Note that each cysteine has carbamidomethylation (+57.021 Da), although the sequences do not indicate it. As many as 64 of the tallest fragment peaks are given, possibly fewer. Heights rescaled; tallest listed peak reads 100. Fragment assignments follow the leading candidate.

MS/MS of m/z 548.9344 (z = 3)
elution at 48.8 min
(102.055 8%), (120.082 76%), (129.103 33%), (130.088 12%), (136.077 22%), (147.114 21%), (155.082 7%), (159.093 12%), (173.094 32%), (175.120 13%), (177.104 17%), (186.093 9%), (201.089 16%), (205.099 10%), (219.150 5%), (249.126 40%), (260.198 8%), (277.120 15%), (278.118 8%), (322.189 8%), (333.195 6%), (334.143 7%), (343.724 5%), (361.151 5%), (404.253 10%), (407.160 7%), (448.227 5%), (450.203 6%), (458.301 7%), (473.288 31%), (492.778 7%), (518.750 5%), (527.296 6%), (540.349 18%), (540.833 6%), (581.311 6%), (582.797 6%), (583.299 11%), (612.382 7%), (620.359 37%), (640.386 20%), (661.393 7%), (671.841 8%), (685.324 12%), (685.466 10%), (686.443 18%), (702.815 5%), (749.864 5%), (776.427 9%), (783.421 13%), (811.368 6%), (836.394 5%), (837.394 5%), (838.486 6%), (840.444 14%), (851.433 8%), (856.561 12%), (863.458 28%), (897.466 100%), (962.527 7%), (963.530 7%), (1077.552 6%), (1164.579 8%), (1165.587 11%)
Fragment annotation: y(1) 147.114, y(2) 260.198, y(4) 404.253, y(6) 661.393, y(7) 776.427, y(8) 863.458, y(9) 962.527, y(10) 1077.552, y(11) 1164.579, y(11)++ 582.797, b(2) 277.120, b(3) 334.143, y(1)-H2O 129.103, y(1)-NH3 130.088, y(6)-H2O++ 322.189, a(2) 249.126, int(GFSD) 407.160, imm E 102.055, imm F 120.082, y(9) iso1 963.530, y(11) iso1 1165.587
Sequence: FEGFSDVSDEKGSIK
Probability: 0.99
PTMs: none
Chemical formula: C72H109N17O27
Mass error: +8.2 ppm
Bonds covered: 11 of 14
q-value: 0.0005

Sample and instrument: Proteins were proteolysed with trypsin. Spectra were recorded on Orbitrap Fusion Lumos using HCD fragmentation.